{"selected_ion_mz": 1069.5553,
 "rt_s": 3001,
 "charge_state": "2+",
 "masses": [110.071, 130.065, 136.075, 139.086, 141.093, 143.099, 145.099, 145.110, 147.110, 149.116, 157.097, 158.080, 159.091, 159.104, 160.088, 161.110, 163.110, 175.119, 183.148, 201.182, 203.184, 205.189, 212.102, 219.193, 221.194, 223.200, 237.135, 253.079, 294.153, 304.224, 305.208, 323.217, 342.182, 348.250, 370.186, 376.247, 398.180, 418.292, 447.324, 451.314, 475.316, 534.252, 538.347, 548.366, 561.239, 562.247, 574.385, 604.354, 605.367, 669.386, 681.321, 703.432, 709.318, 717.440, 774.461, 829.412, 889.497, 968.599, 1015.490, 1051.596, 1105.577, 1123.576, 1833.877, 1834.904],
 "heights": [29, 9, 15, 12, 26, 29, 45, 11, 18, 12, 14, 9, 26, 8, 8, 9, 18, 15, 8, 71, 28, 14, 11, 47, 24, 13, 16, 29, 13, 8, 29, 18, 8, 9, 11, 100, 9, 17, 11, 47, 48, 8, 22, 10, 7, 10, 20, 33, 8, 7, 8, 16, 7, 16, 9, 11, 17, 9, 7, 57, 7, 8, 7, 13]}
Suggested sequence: (+304.21)-AVVEADSFWC(+57.02)MSK(+304.21) (strong)
Modified residues: an iTRAQ 8-plex tag on the N-terminus, carbamidomethylation on C10 and an iTRAQ 8-plex tag on K13; Formula: C81[13C]14H148N22[15N]2O27S2; Calculated monoisotopic mass: 2137.0798 Da; Precursor mass error: +7.6 ppm; Intensity explained: 33%; Bond coverage: 11 of 12; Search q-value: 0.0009; From protein: Putative RAB GTPase-activating protein (C7M84_023998, A0A3R7QLL9); Residues: 423-435; Order not shown by the fragments: S7-F8
Assignments: immonium W at 159.091, whole tag at 305.208, a1 at 348.250, b1 at 376.247, a2 at 447.324, y1 at 451.314, b2 at 475.316, y2 at 538.347, b3 at 574.385, y3 at 669.386, b4 at 703.432, y9-H2O++ at 709.318, b5 at 774.461, y4 at 829.412, b6 at 889.497, y5 at 1015.490, b8-H2O at 1105.577, b8 at 1123.576

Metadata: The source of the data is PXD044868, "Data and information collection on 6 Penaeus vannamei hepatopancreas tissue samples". This one is from Penaeus vannamei. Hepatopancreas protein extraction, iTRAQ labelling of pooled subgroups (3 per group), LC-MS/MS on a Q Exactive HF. Protease: trypsin. The spectra were recorded on Q Exactive HF.